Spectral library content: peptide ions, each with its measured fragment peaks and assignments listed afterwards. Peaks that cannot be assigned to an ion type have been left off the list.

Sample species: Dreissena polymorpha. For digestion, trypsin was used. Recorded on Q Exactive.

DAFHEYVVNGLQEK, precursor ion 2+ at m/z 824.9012
120.081: 80 <F immonium>
129.102: 100 <y(1)-H2O>
130.086: 20 <y(1)-NH3>
136.076: 38 <Y immonium>
147.113: 28 <y(1)>
171.113: 8 <int(GL)>
187.071: 6 <b(2)>
258.145: 18 <y(2)-H2O>
267.110: 10 <int(HE)>
386.204: 7 <y(3)-H2O>
387.187: 19 <y(3)-NH3>
404.209: 6 <y(3)>
443.203: 17 <a(4)>
471.198: 29 <b(4)>
572.250: 8 <a(5)>
574.318: 8 <y(5)>
600.245: 27 <b(5)>
658.337: 10 <y(11)++>
688.370: 14 <y(6)>
763.304: 19 <b(6)>
787.427: 19 <y(7)>
862.370: 26 <b(7)>
886.497: 20 <y(8)>
961.445: 8 <b(8)>
1049.572: 31 <y(9)>
1132.508: 8 <b(10)>
1178.604: 23 <y(10)>
1245.570: 7 <b(11)>
Estimated probability: 99%

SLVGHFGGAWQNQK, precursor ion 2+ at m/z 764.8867
110.072: 55 <H immonium>
120.081: 23 <F immonium>
129.102: 100 <y(1)-H2O>
130.086: 13 <y(1)-NH3>
147.112: 27 <y(1)>
159.092: 17 <W immonium>
167.093: 5 <int(GH-CO)>
173.129: 51 <a(2)>
195.087: 22 <int(GH)>
201.123: 48 <b(2)>
243.108: 6 <int(QN)>
258.144: 19 <y(2)-NH3>
285.132: 6 <int(HF)>
294.155: 8 <int(VGH)>
372.186: 14 <y(3)-NH3>
389.214: 22 <y(3)>
429.186: 5 <int(WQN)>
466.280: 25 <a(5)>
494.269: 17 <b(5)>
500.243: 7 <y(4)-NH3>
517.273: 8 <y(4)>
586.785: 15 <y(10)++>
615.292: 14 <y(11)++>
641.330: 5 <b(6)>
703.351: 13 <y(5)>
756.384: 6 <precursor-NH3++>
826.417: 21 <b(9)>
831.410: 14 <y(7)>
871.400: 5 <y(8)-NH3>
888.433: 51 <y(8)>
1012.502: 13 <b(10)>
1018.486: 14 <y(9)-NH3>
1035.506: 46 <y(9)>
1140.563: 7 <b(11)>
1229.570: 6 <y(11)>
1230.574: 6 <y(11) 13C>
1254.585: 5 <b(12)>
Estimated probability: 99%

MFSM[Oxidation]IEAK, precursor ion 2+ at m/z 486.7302
84.045: 6 <E-H2O immonium>
84.081: 29 <K-NH3 immonium>
86.097: 54 <L/I immonium>
102.055: 8 <E immonium>
104.053: 100 <M immonium>
120.081: 42 <F immonium>
129.102: 36 <y(1)-H2O>
130.086: 10 <y(1)-NH3>
147.113: 18 <y(1)>
173.092: 4 <int(EA-CO)>
200.140: 6 <y(2)-H2O>
201.087: 5 <int(EA)>
201.123: 3 <y(2)-NH3>
218.150: 29 <y(2)>
235.075: 21 <int(SM[Oxidation])>
243.133: 6 <int(IE)>
251.121: 85 <a(2)>
279.115: 6 <b(2)>
314.173: 5 <int(IEA)>
329.182: 13 <y(3)-H2O>
347.192: 11 <y(3)>
348.160: 7 <int(SM[Oxidation]I)>
382.144: 6 <int(FSM[Oxidation])>
460.276: 10 <y(4)>
477.202: 6 <int(SM[Oxidation]IE)>
543.317: 6 <y(5)-CH4SO>
607.311: 4 <y(5)>
630.346: 42 <y(6)-CH4SO>
694.345: 27 <y(6)>
777.415: 17 <y(7)-CH4SO>
841.413: 10 <y(7)>
Estimated probability: 99%

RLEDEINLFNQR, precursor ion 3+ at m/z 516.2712
112.087: 4 <R-NH3 immonium>
120.081: 38 <F immonium>
127.087: 4 <b(2)-NH3++>
158.092: 5 <y(1)-NH3>
175.119: 32 <y(1)>
200.139: 14 <int(IN-CO)>
228.134: 9 <int(IN)>
243.108: 4 <int(NQ)>
270.193: 4 <b(2)>
286.150: 7 <y(2)-NH3>
303.179: 8 <y(2)>
399.236: 9 <b(3)>
400.192: 10 <y(3)-NH3>
417.218: 36 <y(3)>
497.238: 6 <b(4)-NH3>
514.262: 62 <b(4)>
547.264: 4 <y(4)-NH3>
564.289: 64 <y(4)>
615.309: 21 <a(5)>
643.304: 100 <b(5)>
677.373: 23 <y(5)>
728.391: 9 <a(6)>
756.388: 18 <b(6)>
774.388: 13 <y(6)-NH3>
791.415: 30 <y(6)>
842.440: 10 <a(7)>
870.430: 34 <b(7)>
Estimated probability: 99%